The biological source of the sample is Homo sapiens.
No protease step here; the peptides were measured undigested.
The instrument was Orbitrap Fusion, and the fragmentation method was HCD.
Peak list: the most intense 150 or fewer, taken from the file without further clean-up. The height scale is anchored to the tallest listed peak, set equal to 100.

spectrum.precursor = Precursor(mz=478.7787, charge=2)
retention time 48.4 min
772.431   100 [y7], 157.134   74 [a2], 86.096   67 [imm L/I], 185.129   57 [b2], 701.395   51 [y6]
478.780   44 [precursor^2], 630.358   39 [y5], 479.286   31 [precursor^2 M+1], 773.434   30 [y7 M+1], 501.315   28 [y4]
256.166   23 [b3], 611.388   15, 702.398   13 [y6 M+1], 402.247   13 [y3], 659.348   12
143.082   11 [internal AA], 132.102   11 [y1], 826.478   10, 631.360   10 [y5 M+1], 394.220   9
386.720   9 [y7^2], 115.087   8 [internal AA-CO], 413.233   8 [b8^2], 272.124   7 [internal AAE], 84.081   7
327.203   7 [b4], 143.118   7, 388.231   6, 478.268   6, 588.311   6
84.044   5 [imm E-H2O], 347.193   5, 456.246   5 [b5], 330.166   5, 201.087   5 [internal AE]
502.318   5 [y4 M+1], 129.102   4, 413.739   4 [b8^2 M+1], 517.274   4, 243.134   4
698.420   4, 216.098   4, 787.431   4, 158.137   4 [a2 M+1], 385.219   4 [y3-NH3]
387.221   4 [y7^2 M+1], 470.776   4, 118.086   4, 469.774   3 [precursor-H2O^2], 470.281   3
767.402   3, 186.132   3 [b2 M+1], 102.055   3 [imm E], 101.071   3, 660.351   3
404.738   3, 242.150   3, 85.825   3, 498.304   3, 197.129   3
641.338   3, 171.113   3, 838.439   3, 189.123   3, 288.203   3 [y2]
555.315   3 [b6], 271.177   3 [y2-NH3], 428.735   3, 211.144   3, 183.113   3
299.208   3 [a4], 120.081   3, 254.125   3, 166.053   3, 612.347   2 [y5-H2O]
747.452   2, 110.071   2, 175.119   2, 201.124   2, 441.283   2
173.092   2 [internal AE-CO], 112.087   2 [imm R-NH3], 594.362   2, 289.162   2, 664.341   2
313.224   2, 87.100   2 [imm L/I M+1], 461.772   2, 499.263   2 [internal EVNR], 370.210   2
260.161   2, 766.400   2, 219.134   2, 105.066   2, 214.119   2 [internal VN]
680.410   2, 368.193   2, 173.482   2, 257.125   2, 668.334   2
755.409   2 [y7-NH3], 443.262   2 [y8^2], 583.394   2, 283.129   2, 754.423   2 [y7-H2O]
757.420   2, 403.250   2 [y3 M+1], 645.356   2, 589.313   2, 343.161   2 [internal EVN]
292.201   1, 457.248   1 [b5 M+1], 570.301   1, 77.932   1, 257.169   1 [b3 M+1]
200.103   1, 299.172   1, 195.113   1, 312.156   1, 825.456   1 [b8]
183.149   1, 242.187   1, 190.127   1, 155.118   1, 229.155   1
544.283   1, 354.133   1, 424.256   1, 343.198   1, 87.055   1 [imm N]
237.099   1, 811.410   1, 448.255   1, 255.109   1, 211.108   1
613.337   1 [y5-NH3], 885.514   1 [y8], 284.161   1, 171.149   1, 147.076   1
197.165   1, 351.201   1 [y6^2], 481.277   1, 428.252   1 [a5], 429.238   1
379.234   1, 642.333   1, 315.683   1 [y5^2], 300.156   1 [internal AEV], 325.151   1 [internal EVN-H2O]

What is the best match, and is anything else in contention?
ALAAEVNRL (confidence 99%)
Another precursor seems to contribute: KLAQGISQL, 2+, precursor 479.29. Ions: b2 242.187, y2 260.161, b3 313.224, y3 347.193, b4 441.283, b5 498.304, b6 611.388, y6 645.356, b7 698.420, b8 826.478